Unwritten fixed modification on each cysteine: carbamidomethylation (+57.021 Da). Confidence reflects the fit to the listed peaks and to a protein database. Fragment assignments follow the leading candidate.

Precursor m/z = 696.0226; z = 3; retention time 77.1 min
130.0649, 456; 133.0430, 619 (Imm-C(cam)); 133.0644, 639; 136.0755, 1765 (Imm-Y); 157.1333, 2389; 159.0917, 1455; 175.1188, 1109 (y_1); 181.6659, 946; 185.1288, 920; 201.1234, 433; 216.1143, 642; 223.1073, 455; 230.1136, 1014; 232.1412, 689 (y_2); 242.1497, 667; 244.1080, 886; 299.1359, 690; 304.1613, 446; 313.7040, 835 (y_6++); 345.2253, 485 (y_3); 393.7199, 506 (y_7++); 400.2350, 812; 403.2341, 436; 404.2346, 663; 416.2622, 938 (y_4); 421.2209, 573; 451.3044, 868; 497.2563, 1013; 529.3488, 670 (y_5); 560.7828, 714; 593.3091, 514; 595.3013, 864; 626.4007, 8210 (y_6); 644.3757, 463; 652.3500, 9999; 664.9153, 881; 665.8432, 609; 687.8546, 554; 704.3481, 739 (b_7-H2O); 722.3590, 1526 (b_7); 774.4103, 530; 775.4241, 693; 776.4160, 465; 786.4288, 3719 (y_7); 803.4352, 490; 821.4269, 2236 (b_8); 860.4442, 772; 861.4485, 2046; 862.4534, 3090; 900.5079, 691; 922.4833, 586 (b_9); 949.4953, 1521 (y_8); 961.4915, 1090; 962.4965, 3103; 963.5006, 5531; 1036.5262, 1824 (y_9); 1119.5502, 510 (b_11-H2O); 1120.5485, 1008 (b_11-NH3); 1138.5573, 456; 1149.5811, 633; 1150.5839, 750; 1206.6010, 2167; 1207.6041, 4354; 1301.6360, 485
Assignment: ANAQHTVVTQSYCPLALGR, probability 99%
PTMs: only the fixed ones; Formula: C89H144N28O28S; Monoisotopic mass: 2085.0426 Da; Share of listed intensity explained: 34%; Cleavages seen: 12 of 18; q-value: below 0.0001; Protein: Aldo-keto reductase Rv2971 (Rv2971, P9WQA5); Neutral mass: 2085.046 Da
Probably mixed in: ALGWTSEQIVER/2 at m/z 694.86, with 185.1288 = b_2; 242.1497 = b_3; 304.1613 = y_2; 403.2341 = y_3; 644.3757 = y_5; 860.4442 = y_7; 961.4915 = y_8

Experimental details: The sample is from Mycobacterium tuberculosis H37Rv. Proteolysis was carried out with trypsin. Instrument of acquisition: Orbitrap Eclipse.